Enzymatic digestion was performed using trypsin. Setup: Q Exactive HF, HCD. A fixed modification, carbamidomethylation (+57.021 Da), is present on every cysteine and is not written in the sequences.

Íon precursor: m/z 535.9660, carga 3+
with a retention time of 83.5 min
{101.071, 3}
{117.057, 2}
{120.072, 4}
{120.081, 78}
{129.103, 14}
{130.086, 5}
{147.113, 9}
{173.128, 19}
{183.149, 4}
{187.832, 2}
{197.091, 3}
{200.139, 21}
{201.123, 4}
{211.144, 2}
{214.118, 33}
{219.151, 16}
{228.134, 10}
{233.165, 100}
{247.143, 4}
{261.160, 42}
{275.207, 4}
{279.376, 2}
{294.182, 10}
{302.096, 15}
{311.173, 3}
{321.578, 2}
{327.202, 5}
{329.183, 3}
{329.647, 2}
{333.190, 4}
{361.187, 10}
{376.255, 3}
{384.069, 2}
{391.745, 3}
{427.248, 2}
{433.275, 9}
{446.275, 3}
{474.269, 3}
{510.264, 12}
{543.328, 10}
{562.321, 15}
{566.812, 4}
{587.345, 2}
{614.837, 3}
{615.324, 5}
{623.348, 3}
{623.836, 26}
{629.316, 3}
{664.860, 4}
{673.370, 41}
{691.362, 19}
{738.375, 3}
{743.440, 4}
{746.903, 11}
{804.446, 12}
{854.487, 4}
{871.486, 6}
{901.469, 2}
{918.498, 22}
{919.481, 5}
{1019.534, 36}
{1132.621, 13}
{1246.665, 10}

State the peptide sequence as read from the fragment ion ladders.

The precursor appears at m/z 535.9660 with charge 3+; its neutral mass is 1604.876 Da.

With water plus a proton (19.018) as the starting point, the y ladder from the C-terminus reads:
y1 147.113: +128.095 = K
y2 275.207: +128.094 = K
y3 376.255: +101.048 = T
y4 433.275: +57.020 = G
y5 562.321: +129.046 = E
y6 691.362: +129.041 = E
y7 804.446: +113.084 = L/I
y8 918.498: +114.052 = N
y9 1019.534: +101.036 = T
y10 1132.621: +113.087 = L/I
y11 1246.665: +114.044 = N
Subtract the last y ion from the whole peptide (MH+): 359.22 = a gap of unknown composition

The b series goes from the N-terminus, and its starting value is a proton (1.007):
b2 261.160: +260.153 = a gap that fits F + L/I (order open)
b4 474.269: +213.109 = a gap that fits G + R, or N + V (order open)

Between the cleavages of b 261.160 and y 1246.665, by the precursor mass: 99.07 = V

Partial sequence: <260.153>VNLTNLEEGTKK. Leu and Ile weigh the same, so both are written L.

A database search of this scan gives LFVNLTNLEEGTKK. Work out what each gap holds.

260.153 Da is LF, whose residues add up to 260.152.
Total: 1604.877 Da calculated, 1604.876 Da from the precursor.

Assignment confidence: confident
Peak assignments: {"a2": 233.165, "imm(F)": 120.081, "b2": 261.160, "y12²⁺": 673.370, "y9": 1019.534, "int(VN)": 214.118, "y11²⁺": 623.836, "y8": 918.498, "int(NL-CO)": 200.139, "y6": 691.362, "int(FV-CO)": 219.151, "y5": 562.321, "y1-H2O": 129.103, "y10": 1132.621, "y7": 804.446, "y13²⁺": 746.903, "int(FVN)": 361.187, "int(NL)": 228.134, "y11": 1246.665, "y1": 147.113, "y4": 433.275, "y11-NH3²⁺": 615.324, "int(VNL)": 327.202, "y1-NH3": 130.086, "y12-NH3²⁺": 664.860, "y10²⁺": 566.812, "int(FV)": 247.143, "y2": 275.207, "b4": 474.269, "int(NLT)": 329.183, "int(NLT-H2O)": 311.173, "y3": 376.255, "a4": 446.275, "y11-H2O²⁺": 614.837, "y8-NH3": 901.469}